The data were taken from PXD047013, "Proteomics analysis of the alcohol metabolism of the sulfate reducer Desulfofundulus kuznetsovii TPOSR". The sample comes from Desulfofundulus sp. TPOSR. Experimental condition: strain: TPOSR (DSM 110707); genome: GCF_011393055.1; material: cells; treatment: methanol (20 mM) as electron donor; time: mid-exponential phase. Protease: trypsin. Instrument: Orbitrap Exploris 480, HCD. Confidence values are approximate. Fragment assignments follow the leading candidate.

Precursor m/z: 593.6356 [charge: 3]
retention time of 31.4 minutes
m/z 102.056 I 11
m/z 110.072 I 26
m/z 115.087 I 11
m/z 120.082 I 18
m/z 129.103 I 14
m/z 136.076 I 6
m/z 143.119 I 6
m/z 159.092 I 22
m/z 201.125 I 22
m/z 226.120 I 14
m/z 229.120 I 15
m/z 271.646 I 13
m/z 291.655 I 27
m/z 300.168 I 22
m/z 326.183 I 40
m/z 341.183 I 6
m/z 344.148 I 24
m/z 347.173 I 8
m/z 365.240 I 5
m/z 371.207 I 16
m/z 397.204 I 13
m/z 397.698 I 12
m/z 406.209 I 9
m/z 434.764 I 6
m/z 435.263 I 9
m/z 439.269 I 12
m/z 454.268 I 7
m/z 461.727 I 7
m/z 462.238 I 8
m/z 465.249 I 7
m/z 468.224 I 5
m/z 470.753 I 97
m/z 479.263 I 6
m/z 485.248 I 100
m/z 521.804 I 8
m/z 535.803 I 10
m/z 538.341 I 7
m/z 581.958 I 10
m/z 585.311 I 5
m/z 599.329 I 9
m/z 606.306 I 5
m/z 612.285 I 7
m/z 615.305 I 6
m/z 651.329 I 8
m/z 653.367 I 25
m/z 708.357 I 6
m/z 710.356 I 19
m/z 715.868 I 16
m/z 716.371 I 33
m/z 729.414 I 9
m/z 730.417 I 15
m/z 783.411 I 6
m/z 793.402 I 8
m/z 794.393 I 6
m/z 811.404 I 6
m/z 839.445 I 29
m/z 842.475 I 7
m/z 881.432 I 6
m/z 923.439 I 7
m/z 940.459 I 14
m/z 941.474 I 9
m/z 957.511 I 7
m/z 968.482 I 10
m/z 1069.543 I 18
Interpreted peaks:
- 326.183: y3
- 439.269: y4
- 538.341: y5
- 653.367: y6
- 839.445: y7
- 968.482: y8
- 1069.543: y9
- 371.207: b3
- 485.248: b4
- 291.655: b5^2+
- 710.356: b6
- 811.404: b7
- 406.209: b7^2+
- 940.459: b8
- 120.082: b2-NH3^2+
- 468.224: b4-NH3
- 347.173: b6-NH3^2+
- 793.402: b7-H2O
- 794.393: b7-NH3
- 397.204: b7-H2O^2+
- 397.698: b7-NH3^2+
- 923.439: b8-NH3
- 461.727: b8-H2O^2+
- 612.285: b10-H2O^2+
- 783.411: a7
- 226.120: internal-PQ
- 465.249: internal-DVLH
- 102.056: immonium E
- 110.072: immonium H
- 159.092: immonium W
Candidates, best first:
- RVDNPQTEWDVLHGL	0.99
Mods: none | Monoisotopic mass: 1777.8747 Da | Error: +5.7 ppm | Matched intensity: 53% | Backbone bonds with an ion: 10 of 14 | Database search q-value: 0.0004 | Residues the ladder does not order: R1-D3, H13-L15